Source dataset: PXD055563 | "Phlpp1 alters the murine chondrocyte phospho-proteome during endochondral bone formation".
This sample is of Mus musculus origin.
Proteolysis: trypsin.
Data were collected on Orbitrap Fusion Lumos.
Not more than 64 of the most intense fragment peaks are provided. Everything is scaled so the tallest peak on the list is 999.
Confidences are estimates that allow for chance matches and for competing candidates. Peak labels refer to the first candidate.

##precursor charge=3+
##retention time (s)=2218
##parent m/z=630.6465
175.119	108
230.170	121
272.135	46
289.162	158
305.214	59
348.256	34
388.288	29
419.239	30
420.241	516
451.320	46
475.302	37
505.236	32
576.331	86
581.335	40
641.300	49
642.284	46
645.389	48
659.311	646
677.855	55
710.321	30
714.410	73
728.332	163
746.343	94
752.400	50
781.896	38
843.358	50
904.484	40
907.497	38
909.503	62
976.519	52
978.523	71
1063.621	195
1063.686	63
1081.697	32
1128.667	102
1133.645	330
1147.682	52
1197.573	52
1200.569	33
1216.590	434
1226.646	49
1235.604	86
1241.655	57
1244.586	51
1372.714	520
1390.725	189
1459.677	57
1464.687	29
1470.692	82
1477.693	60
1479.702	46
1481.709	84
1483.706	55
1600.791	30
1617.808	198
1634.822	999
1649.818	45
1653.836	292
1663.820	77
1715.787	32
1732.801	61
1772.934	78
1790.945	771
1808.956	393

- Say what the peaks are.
  175.119 = y1, 272.135 = y2-17, 289.162 = y2, 305.214 = whole tag, 420.241 = b1, 475.302 = b3^2, 505.236 = y4, 641.300 = y6-18, 642.284 = y6-17, 645.389 = PK[+304.2071]D internal, 659.311 = y6, 728.332 = y7-98, 752.400 = b9-98^2, 843.358 = y8-98, 1133.645 = b5-98, 1372.714 = y10-98, 1470.692 = y10

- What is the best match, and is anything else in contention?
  {"[+304.2071]-DPK[+304.2071]DS[+79.9663]PGSENR": "firm, 99%"}

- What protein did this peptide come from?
  E3 ubiquitin-protein ligase MYCBP2 (Mycbp2, Q7TPH6), residues 2979 to 2989.

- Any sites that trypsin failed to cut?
  The sequence shows 1: after K3.

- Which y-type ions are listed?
  y1, y2, y4, y6 and y10.